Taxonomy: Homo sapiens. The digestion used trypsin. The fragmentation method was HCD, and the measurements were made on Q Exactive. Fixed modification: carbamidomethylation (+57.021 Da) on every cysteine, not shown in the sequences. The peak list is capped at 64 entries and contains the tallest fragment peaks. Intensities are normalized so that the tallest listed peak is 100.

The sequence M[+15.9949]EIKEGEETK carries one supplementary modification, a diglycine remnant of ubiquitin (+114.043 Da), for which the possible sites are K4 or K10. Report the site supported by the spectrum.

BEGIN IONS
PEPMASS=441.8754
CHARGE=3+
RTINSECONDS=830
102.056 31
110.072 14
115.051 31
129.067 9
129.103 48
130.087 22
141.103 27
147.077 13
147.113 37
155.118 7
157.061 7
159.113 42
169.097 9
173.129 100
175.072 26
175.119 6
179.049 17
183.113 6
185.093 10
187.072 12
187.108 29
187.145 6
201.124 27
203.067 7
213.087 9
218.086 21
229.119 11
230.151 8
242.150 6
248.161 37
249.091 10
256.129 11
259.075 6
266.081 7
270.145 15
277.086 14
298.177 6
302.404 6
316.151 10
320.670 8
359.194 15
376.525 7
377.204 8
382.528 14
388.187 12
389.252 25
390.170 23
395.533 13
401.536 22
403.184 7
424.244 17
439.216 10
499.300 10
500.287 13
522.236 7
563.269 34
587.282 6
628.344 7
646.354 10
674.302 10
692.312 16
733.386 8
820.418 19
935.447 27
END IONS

Result: site K4, M[+15.9949]EIK[+114.0429]EGEETK. The observation of y(1) at 147.113, y(2) at 248.161 and y(5) at 563.269 is consistent with K4 and inconsistent with K10.

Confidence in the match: 0.99
Fragment assignments: 129.103 is y(1)-H2O, 248.161 is y(2), 147.113 is y(1), 563.269 is y(5), 102.056 is imm. E, 390.170 is b(3), 130.087 is y(1)-NH3, 692.312 is y(6), 359.194 is y(3)-H2O, 277.086 is b(2), 674.302 is y(6)-H2O, 249.091 is a(2), 213.087 is b(2)-CH4SO, 230.151 is y(2)-H2O, 377.204 is y(3), 259.075 is b(2)-H2O